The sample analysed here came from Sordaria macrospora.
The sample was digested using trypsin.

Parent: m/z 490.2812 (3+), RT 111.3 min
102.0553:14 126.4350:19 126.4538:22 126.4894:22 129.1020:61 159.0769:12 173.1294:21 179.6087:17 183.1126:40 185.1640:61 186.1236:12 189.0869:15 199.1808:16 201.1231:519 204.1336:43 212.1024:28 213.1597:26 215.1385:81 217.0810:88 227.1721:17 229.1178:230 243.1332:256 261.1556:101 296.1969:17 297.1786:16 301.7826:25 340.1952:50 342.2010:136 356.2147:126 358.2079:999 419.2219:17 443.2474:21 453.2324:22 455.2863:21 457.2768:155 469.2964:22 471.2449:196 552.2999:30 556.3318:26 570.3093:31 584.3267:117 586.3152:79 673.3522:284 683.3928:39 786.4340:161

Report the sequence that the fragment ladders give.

With a charge of 3+, the precursor at m/z 490.2812 amounts to 1467.822 Da as a neutral molecule.

Stepping through the y ions from the C-terminus, beginning from water plus a proton (19.018):
y2 204.1336: +185.1158 = possibly G + K
y3 261.1556: +57.0220 = G
y4 358.2079: +97.0523 = P
y5 457.2768: +99.0689 = V
y6 586.3152: +129.0384 = E
y7 673.3522: +87.0370 = S
y8 786.4340: +113.0818 = L/I
Delta (MH+ - last y): 682.40 = unidentified residues

Starting from a proton (1.007), the b series reads from the N-terminus:
b2 229.1178: +228.1105 = possibly D + L/I, or E + V, or M + P
b3 342.2010: +113.0832 = L/I
b4 471.2449: +129.0439 = E
b5 584.3267: +113.0818 = L/I
b6 683.3928: +99.0661 = V

So far the sequence reads <gap 228.1105>LELVLSEVPG<gap 185.1158>, with masses in place of the unread parts. L stands for leucine or isoleucine, which have the same mass.

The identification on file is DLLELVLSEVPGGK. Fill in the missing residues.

The gap of 228.1105 is DL, calculated 228.111.
The gap of 185.1158 is GK, calculated 185.116.
Its calculated mass is 1467.818 Da, and the precursor gives 1467.822.

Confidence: 99%
Matched peaks:
mz,ion
102.0553,immonium E
129.1020,y1-H2O
179.6087,y4++
185.1640,int LV-CO
186.1236,y2-H2O
189.0869,int SE-CO
201.1231,a2
204.1336,y2
212.1024,int PGG
213.1597,int LV
215.1385,int LE-CO
217.0810,int SE
229.1178,b2
243.1332,int LE
261.1556,y3
340.1952,y4-H2O
342.2010,b3
356.2147,int LLE
358.2079,y4
443.2474,a4
453.2324,b4-H2O
455.2863,int LELV
457.2768,y5
471.2449,b4
556.3318,a5
584.3267,b5
586.3152,y6
673.3522,y7
683.3928,b6
786.4340,y8